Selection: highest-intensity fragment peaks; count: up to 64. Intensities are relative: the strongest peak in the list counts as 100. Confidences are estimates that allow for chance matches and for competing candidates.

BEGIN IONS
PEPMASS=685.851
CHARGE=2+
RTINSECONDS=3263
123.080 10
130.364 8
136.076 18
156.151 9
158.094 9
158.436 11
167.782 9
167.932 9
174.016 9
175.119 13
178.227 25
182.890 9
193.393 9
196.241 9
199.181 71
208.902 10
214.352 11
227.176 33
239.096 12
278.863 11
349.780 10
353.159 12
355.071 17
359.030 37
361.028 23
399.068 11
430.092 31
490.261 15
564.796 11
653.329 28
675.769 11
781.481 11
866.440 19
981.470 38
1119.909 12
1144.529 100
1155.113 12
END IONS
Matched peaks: y1 at 175.119 | y4 at 490.261 | y5 at 653.329 | y7 at 866.440 | y8 at 981.470 | y9 at 1144.529 | b2 at 227.176 | y1-17 at 158.094 | a2 at 199.181 | immonium Y at 136.076
Possible identities:
#1 IIYDNVYSIDR, 99%
Theoretical neutral mass: 1369.6878 Da
Intensity explained: 49%
Bond coverage: 6 of 10
Protein: Cilia- and flagella-associated protein 61 N-terminal domain-containing protein (PBANKA_1450400, A0A509ASL6)
Residues: 1002-1012
Stretches of unproven order: N5-V6, S8-D10

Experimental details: Sampled organism(s): Plasmodium berghei ANKA. Enzyme used for proteolysis: trypsin. These spectra were measured on Orbitrap Fusion Lumos.